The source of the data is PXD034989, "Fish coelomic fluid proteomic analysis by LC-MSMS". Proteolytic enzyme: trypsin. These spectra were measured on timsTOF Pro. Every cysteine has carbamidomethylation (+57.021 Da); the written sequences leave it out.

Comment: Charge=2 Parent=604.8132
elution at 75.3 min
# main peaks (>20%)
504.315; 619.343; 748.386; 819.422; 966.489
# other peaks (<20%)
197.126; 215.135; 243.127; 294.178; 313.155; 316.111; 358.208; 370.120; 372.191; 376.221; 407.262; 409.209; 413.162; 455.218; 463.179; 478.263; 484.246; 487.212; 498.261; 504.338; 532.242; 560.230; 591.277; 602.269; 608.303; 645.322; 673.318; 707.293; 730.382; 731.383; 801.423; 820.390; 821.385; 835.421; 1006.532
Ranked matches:
1) ELFAEDPLFK (prob. 99%)
PTMs: none
Chemical formula: C58H85N11O17
Calculated monoisotopic mass: 1207.6125 Da
Explained intensity: 75%
Bond coverage: 7 of 9
Residues the ladder does not order: E1-L2, F9-K10
Matched peaks: 294.178 y2 | 407.262 y3 | 504.315 y4 | 619.343 y5 | 748.386 y6 | 819.422 y7 | 966.489 y8 | 730.382 y6-H2O | 372.191 b3-H2O | 215.135 a2 | 316.111 AED internal | 358.208 PLF internal | 413.162 AEDP internal | 463.179 FAED internal